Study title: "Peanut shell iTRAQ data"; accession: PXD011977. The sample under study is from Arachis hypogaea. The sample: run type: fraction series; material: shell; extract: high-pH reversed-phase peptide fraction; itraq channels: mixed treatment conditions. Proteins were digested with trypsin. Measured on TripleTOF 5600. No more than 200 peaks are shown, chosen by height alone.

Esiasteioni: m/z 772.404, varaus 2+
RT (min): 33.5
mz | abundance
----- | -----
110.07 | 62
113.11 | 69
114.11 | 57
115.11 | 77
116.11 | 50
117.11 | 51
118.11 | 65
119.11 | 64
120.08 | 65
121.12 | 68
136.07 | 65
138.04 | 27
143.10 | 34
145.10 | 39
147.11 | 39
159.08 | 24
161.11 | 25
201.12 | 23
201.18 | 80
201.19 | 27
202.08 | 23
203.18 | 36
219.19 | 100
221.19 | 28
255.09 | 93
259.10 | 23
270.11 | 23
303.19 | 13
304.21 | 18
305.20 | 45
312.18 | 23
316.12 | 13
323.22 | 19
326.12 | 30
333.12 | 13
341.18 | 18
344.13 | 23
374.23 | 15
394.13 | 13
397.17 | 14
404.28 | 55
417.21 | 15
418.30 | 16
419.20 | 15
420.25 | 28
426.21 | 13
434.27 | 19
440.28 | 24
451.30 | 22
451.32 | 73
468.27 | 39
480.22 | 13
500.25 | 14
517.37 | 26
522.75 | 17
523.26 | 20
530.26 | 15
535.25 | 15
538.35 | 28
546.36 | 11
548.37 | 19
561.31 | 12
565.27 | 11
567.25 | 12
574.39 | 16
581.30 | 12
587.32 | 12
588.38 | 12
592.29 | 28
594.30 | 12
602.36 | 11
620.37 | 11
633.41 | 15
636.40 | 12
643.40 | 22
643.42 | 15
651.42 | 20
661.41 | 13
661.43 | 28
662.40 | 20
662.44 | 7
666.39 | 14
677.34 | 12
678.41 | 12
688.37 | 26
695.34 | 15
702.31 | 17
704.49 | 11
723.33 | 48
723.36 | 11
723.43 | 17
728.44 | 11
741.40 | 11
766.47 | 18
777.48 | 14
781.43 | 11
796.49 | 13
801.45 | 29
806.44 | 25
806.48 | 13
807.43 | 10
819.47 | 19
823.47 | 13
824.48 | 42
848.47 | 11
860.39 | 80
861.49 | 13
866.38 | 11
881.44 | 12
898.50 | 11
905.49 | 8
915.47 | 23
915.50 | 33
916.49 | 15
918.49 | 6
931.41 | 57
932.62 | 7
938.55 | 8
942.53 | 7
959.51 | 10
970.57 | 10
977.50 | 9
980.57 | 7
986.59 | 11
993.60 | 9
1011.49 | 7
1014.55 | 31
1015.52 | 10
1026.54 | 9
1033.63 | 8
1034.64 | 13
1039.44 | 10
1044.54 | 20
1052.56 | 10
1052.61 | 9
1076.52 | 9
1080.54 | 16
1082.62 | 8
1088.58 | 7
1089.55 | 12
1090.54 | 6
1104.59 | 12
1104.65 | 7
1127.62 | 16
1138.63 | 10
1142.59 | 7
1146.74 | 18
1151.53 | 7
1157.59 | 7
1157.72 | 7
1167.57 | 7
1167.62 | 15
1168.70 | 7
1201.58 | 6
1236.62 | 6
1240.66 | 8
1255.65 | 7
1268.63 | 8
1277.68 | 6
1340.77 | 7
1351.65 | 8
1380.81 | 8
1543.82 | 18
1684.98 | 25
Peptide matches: {"[+304.2054]-VLGSYPMDTGTV": 0.90}
PTMs: an iTRAQ 8-plex tag on the N-terminus
Monoisotopic mass: 1542.7906 Da
Matched intensity: 24%
Bond coverage: 8 of 11
Fragment ions: reporter = 115.11, reporter = 113.11, reporter = 121.12, reporter = 118.11, Y immonium = 136.07, reporter = 119.11, reporter = 114.11, b1 = 404.28, reporter = 117.11, reporter = 116.11, b5 = 824.48, b2 = 517.37, y2-18 = 201.12, b4-18 = 643.40, y7-18 = 702.31, b3 = 574.39, b8 = 1167.62, b4 = 661.41, a5 = 796.49, b5-18 = 806.48, b7 = 1052.56, a9 = 1240.66, b9 = 1268.63